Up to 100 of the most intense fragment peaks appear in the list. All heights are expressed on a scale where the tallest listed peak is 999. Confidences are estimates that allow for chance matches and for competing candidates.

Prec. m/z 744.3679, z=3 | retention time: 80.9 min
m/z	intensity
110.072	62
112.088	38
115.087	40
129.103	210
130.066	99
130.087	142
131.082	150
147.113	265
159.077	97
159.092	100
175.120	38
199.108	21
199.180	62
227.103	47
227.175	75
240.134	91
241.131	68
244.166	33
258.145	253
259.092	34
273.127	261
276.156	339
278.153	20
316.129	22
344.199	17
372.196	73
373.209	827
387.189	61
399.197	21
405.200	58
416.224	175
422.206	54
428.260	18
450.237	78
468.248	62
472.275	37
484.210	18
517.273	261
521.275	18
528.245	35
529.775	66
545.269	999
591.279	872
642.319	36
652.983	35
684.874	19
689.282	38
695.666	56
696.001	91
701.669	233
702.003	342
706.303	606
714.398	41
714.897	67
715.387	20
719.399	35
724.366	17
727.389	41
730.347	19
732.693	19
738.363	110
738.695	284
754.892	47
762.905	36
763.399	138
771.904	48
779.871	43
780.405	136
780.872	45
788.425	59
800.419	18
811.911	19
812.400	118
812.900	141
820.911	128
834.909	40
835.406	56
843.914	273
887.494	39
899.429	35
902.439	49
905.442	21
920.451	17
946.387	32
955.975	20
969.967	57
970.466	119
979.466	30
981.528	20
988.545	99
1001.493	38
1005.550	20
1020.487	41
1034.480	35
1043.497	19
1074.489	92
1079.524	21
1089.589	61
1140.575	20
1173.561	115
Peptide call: SATREPPYRVPRDDWEEK (prob. 99%)
Modified residues: none
Mass error: +2.3 ppm
Share of listed intensity explained: 64%
Backbone bonds with an ion: 12 of 17
Observed mass: 2230.082 Da
Stretches of unproven order: S1-A2, T3-R4, P7-Y8, P11-D13
Peak labels:
m/z 147.113: y(1)
m/z 276.156: y(2)
m/z 405.200: y(3)
m/z 591.279: y(4)
m/z 706.303: y(5)
m/z 1074.489: y(8)
m/z 1173.561: y(9)
m/z 843.914: y(13)++
m/z 159.077: b(2)
m/z 416.224: b(4)
m/z 545.269: b(5)
m/z 642.319: b(6)
m/z 902.439: b(8)
m/z 529.775: b(9)++
m/z 763.399: b(13)++
m/z 820.911: b(14)++
m/z 129.103: y(1)-H2O
m/z 130.087: y(1)-NH3
m/z 258.145: y(2)-H2O
m/z 387.189: y(3)-H2O
m/z 689.282: y(5)-NH3
m/z 834.909: y(13)-H2O++
m/z 835.406: y(13)-NH3++
m/z 899.429: y(14)-H2O++
m/z 399.197: b(4)-NH3
m/z 528.245: b(5)-NH3
m/z 1140.575: b(10)-NH3
m/z 754.892: b(13)-NH3++
m/z 811.911: b(14)-H2O++
m/z 812.400: b(14)-NH3++
m/z 905.442: b(15)-NH3++
m/z 969.967: b(16)-NH3++
m/z 1034.480: b(17)-NH3++
m/z 131.082: a(2)
m/z 517.273: a(5)
m/z 738.363: parent-H2O+++
m/z 738.695: parent-NH3+++
m/z 199.108: internal EP-CO
m/z 227.103: internal EP
m/z 259.092: internal EE
m/z 316.129: internal WE
m/z 112.088: Imm-R-NH3
m/z 159.092: Imm-W
m/z 812.900: b(14)-NH3++ isotope
m/z 970.466: b(16)-NH3++ isotope

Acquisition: organism=Homo sapiens. Sample details: strain: HEK293T; material: cells; method: Q Exactive, data-dependent MS/MS. Proteins were cut into peptides with trypsin. The technique used to fragment the peptides was HCD.